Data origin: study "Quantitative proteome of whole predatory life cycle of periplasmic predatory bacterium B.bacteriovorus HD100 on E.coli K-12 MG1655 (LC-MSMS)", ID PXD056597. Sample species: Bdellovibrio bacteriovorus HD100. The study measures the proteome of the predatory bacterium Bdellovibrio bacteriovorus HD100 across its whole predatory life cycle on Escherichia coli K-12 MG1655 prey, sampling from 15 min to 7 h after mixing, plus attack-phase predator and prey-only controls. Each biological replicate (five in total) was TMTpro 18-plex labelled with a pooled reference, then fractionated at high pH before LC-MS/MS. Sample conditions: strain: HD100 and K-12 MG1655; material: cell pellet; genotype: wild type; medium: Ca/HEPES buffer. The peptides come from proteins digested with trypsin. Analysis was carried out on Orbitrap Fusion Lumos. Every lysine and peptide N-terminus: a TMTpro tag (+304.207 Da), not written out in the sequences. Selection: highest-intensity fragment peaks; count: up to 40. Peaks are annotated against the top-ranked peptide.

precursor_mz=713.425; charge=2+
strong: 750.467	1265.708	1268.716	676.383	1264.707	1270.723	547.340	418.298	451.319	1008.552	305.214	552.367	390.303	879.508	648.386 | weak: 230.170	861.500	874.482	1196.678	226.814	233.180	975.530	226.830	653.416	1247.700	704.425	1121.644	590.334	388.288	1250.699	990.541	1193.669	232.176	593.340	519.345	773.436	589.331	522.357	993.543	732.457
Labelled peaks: 451.319 (y1), 552.367 (y2), 653.416 (y3), 750.467 (y4), 879.508 (y5), 1008.552 (y6), 418.298 (b1), 547.340 (b2), 676.383 (b3), 773.436 (b4), 874.482 (b5), 975.530 (b6), 732.457 (y4-H2O), 861.500 (y5-H2O), 990.541 (y6-H2O), 390.303 (a1), 519.345 (a2), 648.386 (a3), 704.425 (prec-H2O²⁺), 305.214 (tag ion)
Match: LEEPTTK
Probability correct: 0.99
Modifications: only the fixed ones
Explained intensity: 55%
Bonds covered: 6 of 6
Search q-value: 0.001
Organism: Bdellovibrio bacteriovorus
Observed mass: 1424.835 Da